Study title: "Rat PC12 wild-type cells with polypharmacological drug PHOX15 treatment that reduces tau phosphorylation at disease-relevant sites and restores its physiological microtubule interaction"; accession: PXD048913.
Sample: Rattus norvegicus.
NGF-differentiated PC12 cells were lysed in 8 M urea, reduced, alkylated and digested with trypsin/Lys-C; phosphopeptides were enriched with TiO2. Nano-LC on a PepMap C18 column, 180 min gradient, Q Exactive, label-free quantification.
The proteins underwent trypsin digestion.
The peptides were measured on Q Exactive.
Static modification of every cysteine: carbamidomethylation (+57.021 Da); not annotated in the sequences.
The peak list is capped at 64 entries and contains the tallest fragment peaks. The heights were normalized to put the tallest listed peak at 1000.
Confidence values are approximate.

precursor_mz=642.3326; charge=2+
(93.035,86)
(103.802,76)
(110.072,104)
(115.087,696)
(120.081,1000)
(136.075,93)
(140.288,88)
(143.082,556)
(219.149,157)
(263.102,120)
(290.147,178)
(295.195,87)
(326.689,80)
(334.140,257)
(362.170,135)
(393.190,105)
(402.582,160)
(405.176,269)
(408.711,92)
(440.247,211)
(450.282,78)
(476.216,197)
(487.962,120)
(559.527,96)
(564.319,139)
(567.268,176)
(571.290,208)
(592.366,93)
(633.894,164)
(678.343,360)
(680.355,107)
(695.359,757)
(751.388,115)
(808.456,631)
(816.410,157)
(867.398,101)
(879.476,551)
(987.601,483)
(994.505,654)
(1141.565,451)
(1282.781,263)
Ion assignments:
120.081,immonium F
695.359,y5
115.087,a1
994.505,y8
808.456,y6
143.082,b1
879.476,y7
1141.565,y9
678.343,y5-NH3
405.176,b3
440.247,y7²⁺
571.290,y9²⁺
476.216,b4
290.147,b2
564.319,y4
263.102,internal FD
450.282,y3
Top hit: [+43.0058]-VFDAIMNFRK
Conf.: highly likely
Chemical formula: C58H90N16O15S | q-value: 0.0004 | Species: Rattus norvegicus | Measured neutral mass: 1282.651 Da | Order not fixed by the main ion series: F8-K10